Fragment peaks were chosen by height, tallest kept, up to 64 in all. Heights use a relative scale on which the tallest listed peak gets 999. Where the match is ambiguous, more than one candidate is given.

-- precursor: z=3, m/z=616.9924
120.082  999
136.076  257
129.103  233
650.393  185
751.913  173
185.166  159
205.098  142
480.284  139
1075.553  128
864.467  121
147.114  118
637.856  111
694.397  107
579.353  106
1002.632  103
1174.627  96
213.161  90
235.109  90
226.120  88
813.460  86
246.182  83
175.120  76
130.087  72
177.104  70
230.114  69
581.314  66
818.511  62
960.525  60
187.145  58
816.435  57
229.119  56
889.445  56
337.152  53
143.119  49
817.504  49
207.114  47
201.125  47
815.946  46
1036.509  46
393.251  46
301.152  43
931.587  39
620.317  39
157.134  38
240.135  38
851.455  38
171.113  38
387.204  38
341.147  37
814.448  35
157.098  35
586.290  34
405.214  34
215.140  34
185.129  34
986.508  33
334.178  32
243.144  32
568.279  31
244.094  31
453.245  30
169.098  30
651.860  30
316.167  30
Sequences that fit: {"FGVENKVDFYAVSFVK": "99%"}
Molecular formula: C89H129N19O24
Theoretical neutral mass: 1847.9458 Da
Mass error: +5.2 ppm
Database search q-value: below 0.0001
Precursor neutral mass: 1847.955 Da
Annotation: y1 147.114 | y2 246.182 | y3 393.251 | y4 480.284 | y5 579.353 | y6 650.393 | y7 813.460 | y8 960.525 | y9 1075.553 | y10 1174.627 | y11^2 651.860 | y15^2 851.455 | b2 205.098 | b8 889.445 | b9 1036.509 | y1-H2O 129.103 | y1-NH3 130.087 | a2 177.104 | int. AV-CO 143.119 | int. GV 157.098 | int. AV 171.113 | int. VE-CO 201.125 | int. YA-CO 207.114 | int. VE 229.119 | int. YA 235.109 | int. NK 243.144 | int. EN 244.094 | int. YAV 334.178 | int. AVSF 405.214 | imm. F 120.082 | imm. Y 136.076

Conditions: This one is from Arabidopsis thaliana. Experimental condition: strain: Col-0; genotype: wild type; material: seedlings (cotyledons); treatment: lincomycin; time: 6 days after sowing; extract: soluble protein fraction. Protease: trypsin. Recorded on Q Exactive.